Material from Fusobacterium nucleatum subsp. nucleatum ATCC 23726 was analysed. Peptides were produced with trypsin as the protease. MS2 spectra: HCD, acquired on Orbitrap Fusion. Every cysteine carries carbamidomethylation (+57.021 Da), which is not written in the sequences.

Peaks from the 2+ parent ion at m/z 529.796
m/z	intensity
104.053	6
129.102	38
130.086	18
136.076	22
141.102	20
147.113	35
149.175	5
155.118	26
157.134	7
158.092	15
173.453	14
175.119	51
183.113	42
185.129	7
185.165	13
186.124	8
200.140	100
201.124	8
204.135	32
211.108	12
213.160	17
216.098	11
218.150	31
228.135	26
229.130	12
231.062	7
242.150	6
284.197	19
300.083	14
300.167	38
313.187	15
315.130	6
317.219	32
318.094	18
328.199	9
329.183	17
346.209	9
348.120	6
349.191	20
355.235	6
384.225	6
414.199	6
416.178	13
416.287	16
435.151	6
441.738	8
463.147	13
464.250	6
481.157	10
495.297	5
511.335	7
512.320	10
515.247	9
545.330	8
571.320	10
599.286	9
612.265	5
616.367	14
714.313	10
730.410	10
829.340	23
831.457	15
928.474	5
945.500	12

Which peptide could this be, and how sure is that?
1. INTNAEVLGK - 99%

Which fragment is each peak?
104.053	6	none
129.102	38	y1-H2O
130.086	18	y1-NH3
136.076	22	none
141.102	20	none
147.113	35	y1
149.175	5	none
155.118	26	none
157.134	7	none
158.092	15	none
173.453	14	none
175.119	51	none
183.113	42	none
185.129	7	none
185.165	13	none
186.124	8	y2-H2O
200.140	100	a2
201.124	8	none
204.135	32	y2
211.108	12	b2-NH3
213.160	17	none
216.098	11	none
218.150	31	none
228.135	26	b2
229.130	12	none
231.062	7	none
242.150	6	none
284.197	19	none
300.083	14	none
300.167	38	none
313.187	15	none
315.130	6	internal-NAE
317.219	32	y3
318.094	18	none
328.199	9	none
329.183	17	b3
346.209	9	none
348.120	6	none
349.191	20	none
355.235	6	none
384.225	6	none
414.199	6	internal-NAEV
416.178	13	internal-TNAE
416.287	16	y4
435.151	6	none
441.738	8	none
463.147	13	none
464.250	6	y9-H2O^2
481.157	10	none
495.297	5	none
511.335	7	none
512.320	10	none
515.247	9	none
545.330	8	y5
571.320	10	none
599.286	9	none
612.265	5	none
616.367	14	y6
714.313	10	none
730.410	10	y7
829.340	23	none
831.457	15	y8
928.474	5	y9-NH3
945.500	12	y9

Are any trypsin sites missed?
No.